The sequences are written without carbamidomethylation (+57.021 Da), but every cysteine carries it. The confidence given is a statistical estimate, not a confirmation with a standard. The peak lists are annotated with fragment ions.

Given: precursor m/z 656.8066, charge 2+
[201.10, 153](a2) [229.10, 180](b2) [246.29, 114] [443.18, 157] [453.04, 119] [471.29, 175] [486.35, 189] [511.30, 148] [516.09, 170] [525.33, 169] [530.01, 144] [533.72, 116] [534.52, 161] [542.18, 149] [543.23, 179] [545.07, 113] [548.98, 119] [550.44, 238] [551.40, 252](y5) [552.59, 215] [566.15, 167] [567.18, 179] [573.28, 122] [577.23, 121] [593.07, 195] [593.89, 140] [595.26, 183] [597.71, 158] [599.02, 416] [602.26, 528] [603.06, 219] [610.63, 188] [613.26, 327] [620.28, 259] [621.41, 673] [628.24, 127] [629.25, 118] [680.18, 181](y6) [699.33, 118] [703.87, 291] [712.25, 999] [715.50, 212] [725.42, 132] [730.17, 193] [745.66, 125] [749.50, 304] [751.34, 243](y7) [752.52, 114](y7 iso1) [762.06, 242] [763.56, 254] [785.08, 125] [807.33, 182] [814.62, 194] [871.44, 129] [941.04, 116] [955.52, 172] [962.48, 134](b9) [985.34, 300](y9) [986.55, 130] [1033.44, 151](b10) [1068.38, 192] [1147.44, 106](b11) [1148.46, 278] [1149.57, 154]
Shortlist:
1) DLVSFAEEAANF | highly likely
Modifications: none
Elemental formula: C59H85N13O21
Calculated monoisotopic mass: 1311.5983 Da
Error: +0.3 ppm
Intensity explained: 14%
Bonds covered: 8 of 11
Protein: Uncharacterized protein C3D6.13c (SPBC3D6.13c, P87178)
Protein's organism: Schizosaccharomyces pombe
Order not shown by the fragments: D1-L2, S4-F5, E8-A9

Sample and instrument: Sample origin: Schizosaccharomyces pombe OY26. Conditions of this sample: strain: oy26; material: whole cell lysate; extract: in-gel digest with AspN. The digestion used Asp-N. Fragmentation by CID; spectra measured on LTQ Orbitrap Elite. Fragments were measured at unit resolution, so match them within 0.5 m/z.